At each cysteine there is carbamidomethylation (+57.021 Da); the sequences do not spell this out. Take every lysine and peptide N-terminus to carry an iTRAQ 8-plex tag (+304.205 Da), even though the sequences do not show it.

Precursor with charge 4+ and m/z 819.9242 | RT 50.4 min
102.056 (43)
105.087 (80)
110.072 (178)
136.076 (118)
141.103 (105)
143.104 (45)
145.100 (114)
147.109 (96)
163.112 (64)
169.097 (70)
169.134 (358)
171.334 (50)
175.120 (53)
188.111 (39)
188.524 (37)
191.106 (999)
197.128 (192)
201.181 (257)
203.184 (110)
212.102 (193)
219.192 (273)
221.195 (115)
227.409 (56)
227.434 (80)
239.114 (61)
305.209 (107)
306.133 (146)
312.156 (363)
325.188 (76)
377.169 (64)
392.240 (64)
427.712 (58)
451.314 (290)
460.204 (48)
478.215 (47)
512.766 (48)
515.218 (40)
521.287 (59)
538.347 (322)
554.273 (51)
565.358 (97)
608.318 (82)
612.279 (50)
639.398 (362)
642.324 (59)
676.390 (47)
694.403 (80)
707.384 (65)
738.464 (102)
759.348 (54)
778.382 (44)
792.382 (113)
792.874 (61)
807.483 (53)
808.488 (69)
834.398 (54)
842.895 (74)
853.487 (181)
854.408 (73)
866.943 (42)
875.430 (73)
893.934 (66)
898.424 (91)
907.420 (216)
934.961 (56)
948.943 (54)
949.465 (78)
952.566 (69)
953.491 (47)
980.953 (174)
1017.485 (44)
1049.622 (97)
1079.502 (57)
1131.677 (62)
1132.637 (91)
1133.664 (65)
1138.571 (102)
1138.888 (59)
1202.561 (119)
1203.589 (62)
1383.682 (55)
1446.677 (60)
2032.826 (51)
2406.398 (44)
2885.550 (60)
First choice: SESVM(+15.99)YANPFHTEFPVAPVDVTSK - 99%
PTMs: oxidation on M5; Chemical formula: C134[13C]14H226N34[15N]2O45S; Theoretical neutral mass: 3275.6634 Da; Intensity explained: 41%; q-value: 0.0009; Order not shown by the fragments: A7-N8, P9-F10, P15-A17
Peak assignments:
102.056,immonium E
110.072,immonium H
136.076,immonium Y
305.209,tag ion
312.156,int PVD
392.240,b1
451.314,y1
521.287,b2
538.347,y2
608.318,b3
612.279,int PFHTE
639.398,y3
707.384,b4
738.464,y4
759.348,int PFHTEF
792.382,b11++
834.398,b12-NH3++
842.895,b12++
853.487,y5
854.408,b5
898.424,b13-H2O++
907.420,b13++
952.566,y6
953.491,b6-CH4SO
980.953,b14++
1017.485,b6
1049.622,y7
1138.571,b8-CH4SO
1202.561,b8
1203.589,b19-H2O++
1446.677,b10

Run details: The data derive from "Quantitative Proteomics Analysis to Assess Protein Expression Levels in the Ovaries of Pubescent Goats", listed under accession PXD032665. Taxonomy: Capra hircus. The sample: strain: Anhui white goat; material: ovary; itraq mix: prepubertal and pubertal ovaries. Digested with trypsin. The peptides were measured on Q Exactive HF.